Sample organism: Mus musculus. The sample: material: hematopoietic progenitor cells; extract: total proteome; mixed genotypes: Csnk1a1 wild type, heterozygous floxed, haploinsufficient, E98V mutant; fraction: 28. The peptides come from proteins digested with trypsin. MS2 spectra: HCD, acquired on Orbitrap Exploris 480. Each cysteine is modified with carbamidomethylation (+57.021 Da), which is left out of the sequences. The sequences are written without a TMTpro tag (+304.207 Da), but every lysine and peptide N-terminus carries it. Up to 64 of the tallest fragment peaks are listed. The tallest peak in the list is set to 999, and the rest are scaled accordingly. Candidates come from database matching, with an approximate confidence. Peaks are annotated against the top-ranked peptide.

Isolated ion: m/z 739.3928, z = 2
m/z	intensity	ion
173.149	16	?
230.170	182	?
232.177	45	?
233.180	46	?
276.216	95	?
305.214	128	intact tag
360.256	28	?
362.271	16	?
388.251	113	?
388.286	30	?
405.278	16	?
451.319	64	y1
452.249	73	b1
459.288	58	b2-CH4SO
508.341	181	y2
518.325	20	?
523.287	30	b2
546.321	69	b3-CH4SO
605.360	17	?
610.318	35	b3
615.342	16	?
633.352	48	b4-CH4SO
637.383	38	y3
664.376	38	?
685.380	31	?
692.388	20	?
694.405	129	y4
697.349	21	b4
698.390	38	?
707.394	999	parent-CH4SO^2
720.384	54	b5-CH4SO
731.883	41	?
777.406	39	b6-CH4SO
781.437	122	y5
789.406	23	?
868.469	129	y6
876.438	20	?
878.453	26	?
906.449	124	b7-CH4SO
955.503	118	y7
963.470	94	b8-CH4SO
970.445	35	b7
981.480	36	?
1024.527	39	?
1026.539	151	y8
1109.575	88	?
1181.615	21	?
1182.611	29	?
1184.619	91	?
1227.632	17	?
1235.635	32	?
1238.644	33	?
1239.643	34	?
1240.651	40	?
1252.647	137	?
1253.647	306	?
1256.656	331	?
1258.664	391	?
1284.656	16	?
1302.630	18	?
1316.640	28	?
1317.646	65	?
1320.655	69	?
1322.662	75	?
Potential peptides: {"M[Oxidation]ASSSGEGK": "99%"}
Monoisotopic mass: 1476.7739 Da; Precursor neutral mass: 1476.771 Da; Order not shown by the fragments: none